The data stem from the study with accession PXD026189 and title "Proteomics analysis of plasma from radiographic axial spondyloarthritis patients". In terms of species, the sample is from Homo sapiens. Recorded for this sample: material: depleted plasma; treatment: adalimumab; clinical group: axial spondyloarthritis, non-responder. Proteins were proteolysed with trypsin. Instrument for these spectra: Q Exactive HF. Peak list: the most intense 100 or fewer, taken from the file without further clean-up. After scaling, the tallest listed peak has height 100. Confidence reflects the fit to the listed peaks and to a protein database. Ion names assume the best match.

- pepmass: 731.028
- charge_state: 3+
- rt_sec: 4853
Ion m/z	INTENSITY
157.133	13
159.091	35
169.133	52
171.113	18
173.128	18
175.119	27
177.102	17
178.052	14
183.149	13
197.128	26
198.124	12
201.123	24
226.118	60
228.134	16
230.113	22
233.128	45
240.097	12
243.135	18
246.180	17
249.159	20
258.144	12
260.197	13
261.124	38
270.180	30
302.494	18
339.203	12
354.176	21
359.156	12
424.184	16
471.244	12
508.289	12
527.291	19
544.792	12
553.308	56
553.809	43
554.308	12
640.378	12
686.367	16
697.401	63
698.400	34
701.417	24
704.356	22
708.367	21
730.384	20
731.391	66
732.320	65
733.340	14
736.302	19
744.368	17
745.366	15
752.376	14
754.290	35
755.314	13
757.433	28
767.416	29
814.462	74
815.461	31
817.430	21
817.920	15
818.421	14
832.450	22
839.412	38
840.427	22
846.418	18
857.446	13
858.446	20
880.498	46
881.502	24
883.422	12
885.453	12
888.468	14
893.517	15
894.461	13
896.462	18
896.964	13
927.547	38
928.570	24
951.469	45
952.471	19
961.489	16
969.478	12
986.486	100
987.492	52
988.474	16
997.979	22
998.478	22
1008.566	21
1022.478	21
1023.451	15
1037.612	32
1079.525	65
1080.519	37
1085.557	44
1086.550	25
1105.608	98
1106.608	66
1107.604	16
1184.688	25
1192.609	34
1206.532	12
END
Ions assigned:
  175.119 y1 +R
  704.356 y6
  832.450 y7 +K
  961.489 y8 +E
  883.422 y14^2+
  997.979 y16^2+ +TQ
  197.128 b2 +PV
  744.368 b12^2+
  169.133 a2
  270.180 a3
  159.091 imm. W
  998.478 y16^2+ 13C
Candidates, best first:
* PVTQEFWDNLEKETEGLR	probable, 85%
Chemical formula: C97H147N25O33 | Calculated monoisotopic mass: 2190.0593 Da | Matched intensity: 11% | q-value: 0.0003 | Taxon: Homo sapiens | Neutral mass: 2190.062 Da | Residues the ladder does not order: P1-V2, T3-Q4, E5-L10, E13-L17